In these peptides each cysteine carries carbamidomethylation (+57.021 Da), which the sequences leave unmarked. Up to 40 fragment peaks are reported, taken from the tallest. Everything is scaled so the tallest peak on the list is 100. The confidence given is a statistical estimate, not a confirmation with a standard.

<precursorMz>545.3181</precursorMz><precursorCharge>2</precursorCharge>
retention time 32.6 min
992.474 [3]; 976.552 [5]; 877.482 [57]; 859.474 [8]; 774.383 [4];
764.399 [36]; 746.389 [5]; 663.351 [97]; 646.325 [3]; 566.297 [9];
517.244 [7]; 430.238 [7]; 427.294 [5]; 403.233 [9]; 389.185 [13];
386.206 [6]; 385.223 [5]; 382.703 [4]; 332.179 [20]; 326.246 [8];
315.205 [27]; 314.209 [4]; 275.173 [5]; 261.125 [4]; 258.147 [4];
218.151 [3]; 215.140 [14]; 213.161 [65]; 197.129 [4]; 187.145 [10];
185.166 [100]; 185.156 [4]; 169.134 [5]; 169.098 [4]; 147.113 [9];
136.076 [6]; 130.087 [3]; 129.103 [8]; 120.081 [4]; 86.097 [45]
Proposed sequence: LVLTPYQQK
Confidence: 99%
Monoisotopic mass: 1088.6230 Da | Share of listed intensity explained: 92% | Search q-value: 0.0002 | Peptide ends: one end was not made by the enzyme
Fragment annotation: 86.097 (Imm-L/I); 129.103 (y1-H2O); 130.087 (y1-NH3); 136.076 (Imm-Y); 147.113 (y1); 185.166 (a2); 187.145 (internal LT-CO); 197.129 (internal LT-H2O); 213.161 (b2); 215.140 (internal LT); 258.147 (y2-NH3); 261.125 (internal PY); 275.173 (y2); 314.209 (internal VLT); 326.246 (b3); 332.179 (y5²⁺); 382.703 (y6²⁺); 385.223 (y3-H2O); 386.206 (y3-NH3); 389.185 (internal PYQ); 403.233 (y3); 427.294 (b4); 430.238 (y7-H2O²⁺); 517.244 (internal PYQQ); 566.297 (y4); 646.325 (y5-NH3); 663.351 (y5); 746.389 (y6-H2O); 764.399 (y6); 859.474 (y7-H2O); 877.482 (y7); 976.552 (y8)

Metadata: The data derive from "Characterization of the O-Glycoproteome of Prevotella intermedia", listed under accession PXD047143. The sample is from Prevotella intermedia ATCC 25611 = DSM 20706. Recorded for this sample: strain: ATCC 25611. Protease for the digest: trypsin. Which instrument? Orbitrap Fusion Lumos.